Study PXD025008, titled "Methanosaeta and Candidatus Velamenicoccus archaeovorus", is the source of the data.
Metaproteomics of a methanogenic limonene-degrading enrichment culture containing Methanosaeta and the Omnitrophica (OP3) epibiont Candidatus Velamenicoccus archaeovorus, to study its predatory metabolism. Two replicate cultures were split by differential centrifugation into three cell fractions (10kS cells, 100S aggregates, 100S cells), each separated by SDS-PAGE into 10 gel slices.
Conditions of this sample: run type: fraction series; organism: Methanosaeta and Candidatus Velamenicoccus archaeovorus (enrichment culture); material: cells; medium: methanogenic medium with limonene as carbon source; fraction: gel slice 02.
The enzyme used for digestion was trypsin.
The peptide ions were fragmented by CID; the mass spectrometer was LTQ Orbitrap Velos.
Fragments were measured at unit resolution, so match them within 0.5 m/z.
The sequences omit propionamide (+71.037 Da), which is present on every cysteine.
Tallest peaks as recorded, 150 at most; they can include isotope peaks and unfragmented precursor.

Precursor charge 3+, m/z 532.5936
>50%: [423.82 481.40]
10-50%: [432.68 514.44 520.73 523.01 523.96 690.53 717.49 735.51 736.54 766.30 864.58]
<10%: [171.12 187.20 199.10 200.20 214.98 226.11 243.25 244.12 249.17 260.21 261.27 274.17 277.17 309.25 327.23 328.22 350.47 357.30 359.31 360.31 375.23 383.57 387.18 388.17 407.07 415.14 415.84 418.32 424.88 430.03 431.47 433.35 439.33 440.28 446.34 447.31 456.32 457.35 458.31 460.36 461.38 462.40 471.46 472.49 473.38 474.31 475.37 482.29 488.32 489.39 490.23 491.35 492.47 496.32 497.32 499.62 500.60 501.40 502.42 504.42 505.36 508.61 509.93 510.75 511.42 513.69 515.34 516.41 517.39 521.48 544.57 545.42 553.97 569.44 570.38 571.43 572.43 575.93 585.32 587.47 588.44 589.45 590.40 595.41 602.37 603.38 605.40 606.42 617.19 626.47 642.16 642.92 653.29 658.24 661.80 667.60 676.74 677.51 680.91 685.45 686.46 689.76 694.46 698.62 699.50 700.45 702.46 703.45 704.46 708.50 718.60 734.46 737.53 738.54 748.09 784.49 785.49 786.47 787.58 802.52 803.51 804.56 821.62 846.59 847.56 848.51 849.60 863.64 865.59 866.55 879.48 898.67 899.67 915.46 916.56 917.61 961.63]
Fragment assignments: 717.49 y6 | 766.30 b7 | 472.49 y8++ | 603.38 y5 | 879.48 b8 | 718.60 y6 13C
Likeliest peptide: SGESEYLINNNTVR
Match probability: 0.90
Elemental formula: C66H106N20O26 | Precursor mass error: +0.2 ppm | Explained intensity: 5% | Precursor neutral mass: 1594.759 Da | Order not shown by the fragments: S1-Y6, N10-R14